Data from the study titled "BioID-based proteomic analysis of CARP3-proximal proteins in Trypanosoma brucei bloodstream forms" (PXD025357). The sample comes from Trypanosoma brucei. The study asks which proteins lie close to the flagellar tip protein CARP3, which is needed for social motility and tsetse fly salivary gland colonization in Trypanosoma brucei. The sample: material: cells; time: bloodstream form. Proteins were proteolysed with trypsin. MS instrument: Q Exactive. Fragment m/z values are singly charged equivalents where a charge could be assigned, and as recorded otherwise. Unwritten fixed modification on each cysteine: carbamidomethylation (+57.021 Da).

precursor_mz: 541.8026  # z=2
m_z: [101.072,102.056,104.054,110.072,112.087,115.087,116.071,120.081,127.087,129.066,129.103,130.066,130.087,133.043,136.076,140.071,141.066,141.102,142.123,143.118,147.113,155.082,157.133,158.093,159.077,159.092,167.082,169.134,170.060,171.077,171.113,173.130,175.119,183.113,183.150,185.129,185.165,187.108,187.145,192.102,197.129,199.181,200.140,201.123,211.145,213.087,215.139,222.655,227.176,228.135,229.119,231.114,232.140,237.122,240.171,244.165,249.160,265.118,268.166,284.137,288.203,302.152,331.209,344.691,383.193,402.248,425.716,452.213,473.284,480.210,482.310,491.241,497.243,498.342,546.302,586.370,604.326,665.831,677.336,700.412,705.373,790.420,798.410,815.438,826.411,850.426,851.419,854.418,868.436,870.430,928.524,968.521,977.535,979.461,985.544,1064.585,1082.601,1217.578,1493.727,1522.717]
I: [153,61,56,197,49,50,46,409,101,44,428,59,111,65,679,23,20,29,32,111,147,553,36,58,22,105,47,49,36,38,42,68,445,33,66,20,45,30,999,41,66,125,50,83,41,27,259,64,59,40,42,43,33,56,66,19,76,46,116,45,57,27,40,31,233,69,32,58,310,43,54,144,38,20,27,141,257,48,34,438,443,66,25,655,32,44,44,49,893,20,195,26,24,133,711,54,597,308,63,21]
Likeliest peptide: PGIDNLANIR
Chance of being right: 99%
PTMs: none; Monoisotopic mass: 1081.5880 Da; Precursor mass error: +2.4 ppm; Share of listed intensity explained: 36%; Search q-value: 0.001; Taxon: Trypanosoma brucei; Neutral mass: 1081.591 Da
Identified fragments: 112.087 is immonium R-NH3 | 127.087 is a2 | 155.082 is b2 | 158.093 is y1-NH3 | 175.119 is y1 | 240.171 is a3 | 268.166 is b3 | 288.203 is y2 | 383.193 is b4 | 402.248 is y3 | 473.284 is y4 | 480.210 is b5-NH3 | 586.370 is y5 | 700.412 is y6 | 798.410 is y7-NH3 | 815.438 is y7 | 928.524 is y8 | 968.521 is y9-NH3 | 985.544 is y9 | 1082.601 is precursor